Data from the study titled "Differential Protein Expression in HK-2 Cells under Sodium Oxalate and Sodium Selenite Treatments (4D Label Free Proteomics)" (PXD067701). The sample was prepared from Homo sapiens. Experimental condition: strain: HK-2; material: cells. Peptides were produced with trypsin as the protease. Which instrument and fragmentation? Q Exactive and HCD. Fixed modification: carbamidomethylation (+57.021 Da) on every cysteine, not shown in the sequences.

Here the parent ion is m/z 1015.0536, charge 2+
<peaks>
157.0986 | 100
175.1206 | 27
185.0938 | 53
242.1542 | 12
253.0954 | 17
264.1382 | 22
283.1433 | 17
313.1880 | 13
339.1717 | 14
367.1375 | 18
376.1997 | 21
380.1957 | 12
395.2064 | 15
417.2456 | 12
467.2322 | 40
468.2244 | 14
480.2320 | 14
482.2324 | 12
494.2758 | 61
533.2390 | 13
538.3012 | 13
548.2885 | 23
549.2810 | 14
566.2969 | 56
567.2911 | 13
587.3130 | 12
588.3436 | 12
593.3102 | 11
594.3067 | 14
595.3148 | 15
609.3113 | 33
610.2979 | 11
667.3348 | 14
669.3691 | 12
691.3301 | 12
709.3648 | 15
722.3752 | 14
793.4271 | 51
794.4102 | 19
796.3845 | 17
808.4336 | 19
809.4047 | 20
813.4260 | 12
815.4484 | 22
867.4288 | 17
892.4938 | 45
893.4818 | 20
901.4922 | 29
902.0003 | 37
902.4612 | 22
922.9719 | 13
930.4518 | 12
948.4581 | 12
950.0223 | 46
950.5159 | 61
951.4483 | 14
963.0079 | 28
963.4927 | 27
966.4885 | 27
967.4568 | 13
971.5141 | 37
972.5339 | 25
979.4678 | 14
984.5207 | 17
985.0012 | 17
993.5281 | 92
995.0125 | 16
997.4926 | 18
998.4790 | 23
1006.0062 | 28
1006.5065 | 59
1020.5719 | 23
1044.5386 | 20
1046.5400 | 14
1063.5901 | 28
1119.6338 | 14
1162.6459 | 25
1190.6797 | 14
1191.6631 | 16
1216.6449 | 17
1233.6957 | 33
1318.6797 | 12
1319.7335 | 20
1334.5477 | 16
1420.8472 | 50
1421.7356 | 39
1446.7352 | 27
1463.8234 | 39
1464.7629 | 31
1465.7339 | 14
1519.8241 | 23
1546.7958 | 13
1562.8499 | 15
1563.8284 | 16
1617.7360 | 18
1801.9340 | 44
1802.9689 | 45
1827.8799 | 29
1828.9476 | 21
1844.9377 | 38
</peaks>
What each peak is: y1+ +R (175.1206), y3+ +GY (395.2064), y4+ +V (494.2758), y5+ +D (609.3113), y6+ +I (722.3752), y7+ +A (793.4271), y8+ +V (892.4938), y9+ +K[+43.0058] (1063.5901), y10+ +V (1162.6459), y11+ +A (1233.6957), y13+ +TE (1463.8234), y14+ +V (1562.8499), y18++ (971.5141), b2+ +SP (185.0938), b4+ +PG (339.1717), b5+ +Q (467.2322), b6+ +V (566.2969), b7+ +T (667.3348), b8+ +E (796.3845), b9+ +A (867.4288), b10+ +V (966.4885), y11-NH3+ (1216.6449), y13-NH3+ (1446.7352), y18-NH3++ (963.0079), b3-H2O+ (264.1382), b6-H2O+ (548.2885), b6-NH3+ (549.2810), a2+ (157.0986), a6+ (538.3012), parent-NH3++ (1006.5065), int PGQ (283.1433), int PPGQ (380.1957)
Top hit: SPPGQVTEAVK[+43.0058]VAIDVGYR
ID confidence: 90%
PTMs: carbamylation on K11 | Calculated monoisotopic mass: 2028.0640 Da | Mass error: +14.1 ppm | Explained intensity: 41%